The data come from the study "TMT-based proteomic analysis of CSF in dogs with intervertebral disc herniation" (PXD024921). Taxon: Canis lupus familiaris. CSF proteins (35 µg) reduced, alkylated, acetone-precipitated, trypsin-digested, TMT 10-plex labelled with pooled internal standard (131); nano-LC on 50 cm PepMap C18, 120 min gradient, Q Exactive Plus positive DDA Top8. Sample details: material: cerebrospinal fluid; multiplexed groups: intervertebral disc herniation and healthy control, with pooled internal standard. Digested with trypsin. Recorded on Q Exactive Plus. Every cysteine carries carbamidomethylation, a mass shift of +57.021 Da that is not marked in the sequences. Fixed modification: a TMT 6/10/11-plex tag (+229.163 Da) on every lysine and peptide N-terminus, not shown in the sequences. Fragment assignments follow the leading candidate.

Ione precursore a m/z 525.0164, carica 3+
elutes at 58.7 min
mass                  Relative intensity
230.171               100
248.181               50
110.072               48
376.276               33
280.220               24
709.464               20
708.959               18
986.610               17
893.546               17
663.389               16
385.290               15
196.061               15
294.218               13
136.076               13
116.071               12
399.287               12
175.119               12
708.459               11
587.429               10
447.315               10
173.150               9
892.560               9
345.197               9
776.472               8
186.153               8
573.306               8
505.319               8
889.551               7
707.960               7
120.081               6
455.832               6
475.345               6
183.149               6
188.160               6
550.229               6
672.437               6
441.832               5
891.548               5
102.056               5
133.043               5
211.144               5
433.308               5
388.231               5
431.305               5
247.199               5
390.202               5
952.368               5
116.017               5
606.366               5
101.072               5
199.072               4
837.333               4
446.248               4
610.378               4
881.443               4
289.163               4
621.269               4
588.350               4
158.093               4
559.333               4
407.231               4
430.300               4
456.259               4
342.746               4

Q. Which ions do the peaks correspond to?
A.
- 376.28: y1
- 505.32: y2
- 606.37: y3
- 663.39: y4
- 776.47: y5
- 889.55: y6
- 986.61: y7
- 587.43: b1
- 294.22: b1^2
- 342.75: b2^2
- 399.29: b3^2
- 455.83: b4^2
- 447.32: b4-NH3^2
- 102.06: immonium E
- 230.17: cleaved tag

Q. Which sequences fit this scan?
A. KPLLGTEK
ID confidence: 99%
Lower-ranked matches: none close

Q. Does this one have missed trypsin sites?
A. Zero missed sites.